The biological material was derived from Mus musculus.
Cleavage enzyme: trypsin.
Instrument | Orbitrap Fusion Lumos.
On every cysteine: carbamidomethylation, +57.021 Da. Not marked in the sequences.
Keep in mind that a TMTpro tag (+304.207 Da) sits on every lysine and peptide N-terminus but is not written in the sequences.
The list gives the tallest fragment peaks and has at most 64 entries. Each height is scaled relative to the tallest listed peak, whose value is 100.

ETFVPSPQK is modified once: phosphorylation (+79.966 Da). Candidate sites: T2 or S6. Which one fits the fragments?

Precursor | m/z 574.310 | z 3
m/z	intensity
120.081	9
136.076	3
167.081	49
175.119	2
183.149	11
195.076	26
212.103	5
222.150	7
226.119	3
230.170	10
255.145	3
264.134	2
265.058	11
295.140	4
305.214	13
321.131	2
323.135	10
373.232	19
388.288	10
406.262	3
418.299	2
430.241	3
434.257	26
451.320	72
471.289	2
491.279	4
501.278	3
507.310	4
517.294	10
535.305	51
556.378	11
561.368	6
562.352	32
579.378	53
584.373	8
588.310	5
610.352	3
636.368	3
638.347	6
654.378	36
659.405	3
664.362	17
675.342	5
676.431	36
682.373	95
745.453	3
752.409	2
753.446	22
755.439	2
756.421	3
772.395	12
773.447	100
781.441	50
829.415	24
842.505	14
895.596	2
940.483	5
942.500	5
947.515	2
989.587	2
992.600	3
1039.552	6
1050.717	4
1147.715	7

S6 is the site: ETFVPS(ph)PQK. Modification at S6 explains b2 at 535.305, b3 at 682.373 and b4 at 781.441; modification at T2 does not.

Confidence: confident, 99%
Assigned peaks: 120.081 is immonium F; 226.119 is internal PQ; 265.058 is internal PS(ph); 305.214 is whole tag; 373.232 is y4-98^2; 406.262 is a1; 434.257 is b1; 451.320 is y1; 471.289 is y6-98^2; 507.310 is a2; 517.294 is b2-18; 535.305 is b2; 561.368 is y2-18; 562.352 is y2-17; 579.378 is y2; 654.378 is a3; 659.405 is y3-17; 664.362 is b3-18; 676.431 is y3; 682.373 is b3; 745.453 is y4-98; 753.446 is a4; 781.441 is b4; 842.505 is y5-98; 940.483 is y5; 947.515 is b6-98; 1039.552 is y6